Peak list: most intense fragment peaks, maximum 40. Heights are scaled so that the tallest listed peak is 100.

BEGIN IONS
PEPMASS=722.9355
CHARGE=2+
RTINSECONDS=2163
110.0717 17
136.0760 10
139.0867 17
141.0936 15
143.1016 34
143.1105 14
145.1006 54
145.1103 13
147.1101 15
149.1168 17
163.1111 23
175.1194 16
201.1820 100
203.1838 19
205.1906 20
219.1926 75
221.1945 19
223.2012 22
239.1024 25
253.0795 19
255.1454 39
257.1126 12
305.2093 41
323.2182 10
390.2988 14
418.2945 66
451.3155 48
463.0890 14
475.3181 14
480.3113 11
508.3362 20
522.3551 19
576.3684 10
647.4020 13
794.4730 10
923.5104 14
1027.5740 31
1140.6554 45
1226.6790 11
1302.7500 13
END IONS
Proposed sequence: [iTRAQ8plex]-IGTAFEAK[iTRAQ8plex] [very high]
Modified residues: an iTRAQ 8-plex tag on the N-terminus and an iTRAQ 8-plex tag on K8
Chemical formula: C52[13C]14H109N15[15N]2O18
Mass error: +1.2 ppm
Organism: Penaeus vannamei
Residues whose order the peaks leave open: none
Peak labels: y1 451.3155, y2 522.3551, y7 1027.5740, b1 418.2945, b2 475.3181, b3 576.3684, b4 647.4020, b5 794.4730, b6 923.5104, a1 390.2988

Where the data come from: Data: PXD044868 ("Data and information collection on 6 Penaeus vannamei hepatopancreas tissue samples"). Sample origin: Penaeus vannamei. Recorded for this sample: material: hepatopancreas; treatment: white spot syndrome virus infection; time: 12 h post infection. The protease used was trypsin. MS used: Q Exactive HF.